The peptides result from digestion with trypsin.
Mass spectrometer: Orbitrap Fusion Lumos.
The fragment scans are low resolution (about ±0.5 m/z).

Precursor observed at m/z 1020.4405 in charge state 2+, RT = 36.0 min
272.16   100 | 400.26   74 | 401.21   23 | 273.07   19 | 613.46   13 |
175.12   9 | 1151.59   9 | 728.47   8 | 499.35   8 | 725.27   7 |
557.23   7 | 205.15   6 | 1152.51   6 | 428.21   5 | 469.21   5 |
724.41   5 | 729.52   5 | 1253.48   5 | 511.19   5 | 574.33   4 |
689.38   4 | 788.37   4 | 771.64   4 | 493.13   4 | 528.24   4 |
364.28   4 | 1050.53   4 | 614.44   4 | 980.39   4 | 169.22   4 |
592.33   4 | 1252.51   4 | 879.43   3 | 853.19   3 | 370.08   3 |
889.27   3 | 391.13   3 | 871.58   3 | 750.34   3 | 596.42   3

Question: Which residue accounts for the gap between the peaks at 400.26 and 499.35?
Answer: The observed gap, 99.09, agrees with the residue mass of valine (V), 99.07.

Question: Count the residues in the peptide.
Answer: The peptide has 19 residues.

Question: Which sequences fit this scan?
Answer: GM[Oxidation]GESNPVTGNTC[Trioxidation]DNVKPR (90%)

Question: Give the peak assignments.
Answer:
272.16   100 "y2" | 400.26   74 "y3" | 401.21   23 "y3 M+1" | 273.07   19 "unassigned" | 613.46   13 "y5" |
175.12   9 "y1" | 1151.59   9 "y10" | 728.47   8 "y6" | 499.35   8 "y4" | 725.27   7 "unassigned" |
557.23   7 "unassigned" | 205.15   6 "b2" | 1152.51   6 "y10 M+1" | 428.21   5 "unassigned" | 469.21   5 "unassigned" |
724.41   5 "unassigned" | 729.52   5 "y6 M+1" | 1253.48   5 "unassigned" | 511.19   5 "unassigned" | 574.33   4 "b6-H2O" |
689.38   4 "b7" | 788.37   4 "b8" | 771.64   4 "unassigned" | 493.13   4 "unassigned" | 528.24   4 "unassigned" |
364.28   4 "unassigned" | 1050.53   4 "unassigned" | 614.44   4 "y5 M+1" | 980.39   4 "y8" | 169.22   4 "unassigned" |
592.33   4 "b6" | 1252.51   4 "y11" | 879.43   3 "y7" | 853.19   3 "unassigned" | 370.08   3 "unassigned" |
889.27   3 "unassigned" | 391.13   3 "b4" | 871.58   3 "unassigned" | 750.34   3 "unassigned" | 596.42   3 "y5-NH3"